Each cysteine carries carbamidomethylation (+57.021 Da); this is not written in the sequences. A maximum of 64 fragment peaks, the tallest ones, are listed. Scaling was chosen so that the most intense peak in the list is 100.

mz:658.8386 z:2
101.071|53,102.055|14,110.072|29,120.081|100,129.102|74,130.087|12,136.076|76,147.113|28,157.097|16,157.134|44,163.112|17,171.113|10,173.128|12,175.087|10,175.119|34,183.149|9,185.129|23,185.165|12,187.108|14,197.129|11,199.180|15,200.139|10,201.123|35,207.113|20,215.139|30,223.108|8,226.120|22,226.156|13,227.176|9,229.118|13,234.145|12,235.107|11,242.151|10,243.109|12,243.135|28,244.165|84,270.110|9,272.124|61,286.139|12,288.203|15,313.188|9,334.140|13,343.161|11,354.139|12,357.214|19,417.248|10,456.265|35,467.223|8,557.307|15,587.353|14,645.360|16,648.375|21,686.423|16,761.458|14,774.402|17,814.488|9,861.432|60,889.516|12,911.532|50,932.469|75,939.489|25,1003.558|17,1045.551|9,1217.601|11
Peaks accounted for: 175.119 y1 +R, 288.203 y2 +L, 417.248 y3 +E, 645.360 y5 +LD, 774.402 y6 +E, 861.432 y7 +S, 932.469 y8 +A, 1045.551 y9 +I, 1217.601 y11 +GD, 157.097 b2 +VG, 272.124 b3 +D, 129.102 a2, 286.139 GDI internal, 102.055 immonium E
Leading candidate: VGDIASELDELR (confident, 99%)
Precursor error: +0.5 ppm
Cleavages seen: 10 of 11
Observed mass: 1315.663 Da

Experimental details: The sample was sourced from Pocillopora acuta. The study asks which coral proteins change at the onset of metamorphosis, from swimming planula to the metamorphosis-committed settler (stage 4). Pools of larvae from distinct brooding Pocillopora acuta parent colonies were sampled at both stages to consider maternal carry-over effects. Sample conditions: material: whole larvae (pool of 10); time: stage 4 settler. Protease for the digest: trypsin. The instrument was Q Exactive HF, and the fragmentation method was HCD.